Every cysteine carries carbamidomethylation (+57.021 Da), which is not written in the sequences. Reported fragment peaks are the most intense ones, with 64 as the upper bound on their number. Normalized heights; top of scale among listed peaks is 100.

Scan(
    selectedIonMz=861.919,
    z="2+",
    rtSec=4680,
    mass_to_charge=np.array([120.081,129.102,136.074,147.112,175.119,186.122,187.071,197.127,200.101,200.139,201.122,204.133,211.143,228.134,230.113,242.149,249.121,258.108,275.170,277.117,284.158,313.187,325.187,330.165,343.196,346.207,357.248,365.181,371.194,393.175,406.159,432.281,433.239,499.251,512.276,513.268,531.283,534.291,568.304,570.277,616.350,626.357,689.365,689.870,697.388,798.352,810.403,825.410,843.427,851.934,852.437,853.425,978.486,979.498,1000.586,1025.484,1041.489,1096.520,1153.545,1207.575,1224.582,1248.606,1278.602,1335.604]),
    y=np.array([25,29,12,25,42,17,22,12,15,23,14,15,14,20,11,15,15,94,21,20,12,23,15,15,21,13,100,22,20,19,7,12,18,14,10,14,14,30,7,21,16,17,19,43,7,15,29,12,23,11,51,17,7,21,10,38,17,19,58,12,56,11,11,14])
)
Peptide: not identified
Measured neutral mass: 1721.823 Da

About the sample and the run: Organism: Mus musculus. Conditions of this sample: genotype: wild type. The digest was prepared with trypsin. Spectra were recorded on Q Exactive Plus using HCD fragmentation.